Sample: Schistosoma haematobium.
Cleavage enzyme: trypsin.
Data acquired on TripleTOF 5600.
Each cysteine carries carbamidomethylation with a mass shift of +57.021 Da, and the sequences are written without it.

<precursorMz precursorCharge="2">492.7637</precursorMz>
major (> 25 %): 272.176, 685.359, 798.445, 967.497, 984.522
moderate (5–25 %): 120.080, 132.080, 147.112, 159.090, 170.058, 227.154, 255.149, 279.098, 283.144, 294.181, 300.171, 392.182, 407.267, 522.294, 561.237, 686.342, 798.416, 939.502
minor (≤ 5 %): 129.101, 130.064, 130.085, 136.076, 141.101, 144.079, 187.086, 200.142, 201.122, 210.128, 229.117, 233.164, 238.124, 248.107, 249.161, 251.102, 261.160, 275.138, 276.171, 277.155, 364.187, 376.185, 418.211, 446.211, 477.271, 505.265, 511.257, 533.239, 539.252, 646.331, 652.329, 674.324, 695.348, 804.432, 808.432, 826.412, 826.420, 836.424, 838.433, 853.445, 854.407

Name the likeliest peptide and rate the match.
WIYDLFK
Assignment confidence: 99%

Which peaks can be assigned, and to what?
685.36 is y(5); 272.18 is a(2); 798.45 is y(6); 984.52 is prec; 392.18 is internal IYD; 294.18 is y(2); 159.09 is imm. W; 407.27 is y(3); 522.29 is y(4); 300.17 is b(2); 279.10 is internal YD; 147.11 is y(1); 120.08 is imm. F; 129.10 is y(1)-H2O; 136.08 is imm. Y; 130.09 is y(1)-NH3; 539.25 is internal YDLF; 505.27 is y(4)-NH3; 276.17 is y(2)-H2O; 277.16 is y(2)-NH3; 233.16 is internal LF-CO; 229.12 is internal DL; 251.10 is internal YD-CO; 376.19 is internal DLF; 261.16 is internal LF; 201.12 is internal DL-CO

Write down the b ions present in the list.
b2.